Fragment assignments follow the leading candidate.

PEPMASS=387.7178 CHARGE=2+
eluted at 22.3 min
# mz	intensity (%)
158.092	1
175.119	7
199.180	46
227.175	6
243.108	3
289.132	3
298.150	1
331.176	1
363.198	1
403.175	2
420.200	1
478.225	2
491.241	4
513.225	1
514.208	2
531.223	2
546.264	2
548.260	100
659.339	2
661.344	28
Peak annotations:
- 158.092: y1-NH3
- 175.119: y1
- 199.180: a2
- 227.175: b2
- 243.108: int GAN
- 289.132: y2-NH3
- 331.176: y6++
- 403.175: y3-NH3
- 420.200: y3
- 491.241: y4
- 548.260: y5
- 661.344: y6
Ranking:
1) IIGANMR (secure, 99%)
Theoretical neutral mass: 773.4218 Da
Share of listed intensity explained: 94%
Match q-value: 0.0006
Precursor neutral mass: 773.421 Da

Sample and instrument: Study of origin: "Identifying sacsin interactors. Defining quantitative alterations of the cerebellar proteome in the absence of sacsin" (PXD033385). Species listed for the study: Homo sapiens and Mus musculus. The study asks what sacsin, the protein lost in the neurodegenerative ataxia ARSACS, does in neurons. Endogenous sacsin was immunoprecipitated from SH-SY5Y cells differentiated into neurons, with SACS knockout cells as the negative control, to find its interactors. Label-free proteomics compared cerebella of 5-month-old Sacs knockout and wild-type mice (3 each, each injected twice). The peptides come from proteins digested with trypsin. The method of fragmentation was HCD.